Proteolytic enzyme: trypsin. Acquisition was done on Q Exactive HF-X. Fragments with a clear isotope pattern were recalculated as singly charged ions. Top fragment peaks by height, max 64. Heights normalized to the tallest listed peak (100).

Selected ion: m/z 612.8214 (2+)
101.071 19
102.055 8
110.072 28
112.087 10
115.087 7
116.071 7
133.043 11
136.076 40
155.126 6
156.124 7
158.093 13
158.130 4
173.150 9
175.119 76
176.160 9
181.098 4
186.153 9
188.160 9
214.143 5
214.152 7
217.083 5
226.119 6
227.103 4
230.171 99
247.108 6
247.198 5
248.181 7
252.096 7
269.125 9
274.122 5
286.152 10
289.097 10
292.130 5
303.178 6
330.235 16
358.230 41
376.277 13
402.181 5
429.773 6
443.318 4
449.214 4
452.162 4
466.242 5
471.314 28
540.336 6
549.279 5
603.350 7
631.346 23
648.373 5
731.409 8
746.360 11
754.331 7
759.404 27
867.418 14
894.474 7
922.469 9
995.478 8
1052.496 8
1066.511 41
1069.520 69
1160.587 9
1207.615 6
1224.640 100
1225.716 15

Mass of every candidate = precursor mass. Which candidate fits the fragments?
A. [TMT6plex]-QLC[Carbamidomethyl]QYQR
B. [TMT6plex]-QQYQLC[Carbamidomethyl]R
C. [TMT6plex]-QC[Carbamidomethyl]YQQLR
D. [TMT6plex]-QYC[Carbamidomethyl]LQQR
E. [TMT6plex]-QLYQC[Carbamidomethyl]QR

Option A. Matching b and y ions: 10 for A, 3 for B, 3 for C, 5 for D and 7 for E.

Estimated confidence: 0.99
Annotated peaks:
- immonium Q, 101.07
- immonium R-NH3, 112.09
- immonium C(cam), 133.04
- immonium Y, 136.08
- y1-NH3, 158.09
- y1, 175.12
- tag ion, 230.17
- y2-NH3, 286.15
- y2, 303.18
- a1, 330.24
- b1, 358.23
- int(LC[Carbamidomethyl]Q), 402.18
- a2, 443.32
- y3-NH3, 449.21
- int(C[Carbamidomethyl]QY), 452.16
- y3, 466.24
- b2, 471.31
- a3, 603.35
- b3, 631.35
- a4, 731.41
- y5, 754.33
- b4, 759.40
- y6, 867.42
- a5, 894.47
- b5, 922.47
- p, 1224.64